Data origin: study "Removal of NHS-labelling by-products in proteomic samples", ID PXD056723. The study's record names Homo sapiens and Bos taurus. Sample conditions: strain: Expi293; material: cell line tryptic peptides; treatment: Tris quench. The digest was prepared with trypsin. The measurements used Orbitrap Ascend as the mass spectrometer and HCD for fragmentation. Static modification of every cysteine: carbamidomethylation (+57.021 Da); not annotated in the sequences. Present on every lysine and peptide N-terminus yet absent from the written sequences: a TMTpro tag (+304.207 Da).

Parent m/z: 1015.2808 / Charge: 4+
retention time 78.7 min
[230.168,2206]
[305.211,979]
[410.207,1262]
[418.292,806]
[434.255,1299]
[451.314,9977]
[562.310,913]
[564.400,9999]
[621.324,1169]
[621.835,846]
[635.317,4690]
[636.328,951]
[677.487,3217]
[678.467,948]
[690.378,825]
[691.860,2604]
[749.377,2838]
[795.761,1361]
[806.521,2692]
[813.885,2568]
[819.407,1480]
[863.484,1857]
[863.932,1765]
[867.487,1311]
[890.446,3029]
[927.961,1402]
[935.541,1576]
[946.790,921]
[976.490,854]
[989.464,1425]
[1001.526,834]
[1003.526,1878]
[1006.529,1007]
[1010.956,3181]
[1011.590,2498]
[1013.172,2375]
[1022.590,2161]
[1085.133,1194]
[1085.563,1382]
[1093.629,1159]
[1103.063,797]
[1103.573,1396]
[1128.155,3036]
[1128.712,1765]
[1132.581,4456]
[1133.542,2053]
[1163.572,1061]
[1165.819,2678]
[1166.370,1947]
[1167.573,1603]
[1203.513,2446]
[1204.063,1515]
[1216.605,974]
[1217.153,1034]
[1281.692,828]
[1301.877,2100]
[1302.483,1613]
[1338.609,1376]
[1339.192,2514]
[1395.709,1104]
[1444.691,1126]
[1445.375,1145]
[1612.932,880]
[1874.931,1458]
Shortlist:
1) EQQEAIEHIDEVQNEIDRLNEQASEEILK [good]
Modifications: only the fixed ones | Matched intensity: 48%
Assigned peaks:
  305.21 whole tag
  434.26 b1
  451.31 y1
  562.31 b2
  564.40 y2
  635.32 b8++
  677.49 y3
  690.38 b3
  691.86 b9++
  749.38 b10++
  806.52 y4
  813.89 b11++
  819.41 b4
  867.49 y12++
  890.45 b5
  1003.53 b6
  1022.59 y6
  1093.63 y7
  1103.06 y16++
  1103.57 y16++ M+1
  1132.58 b7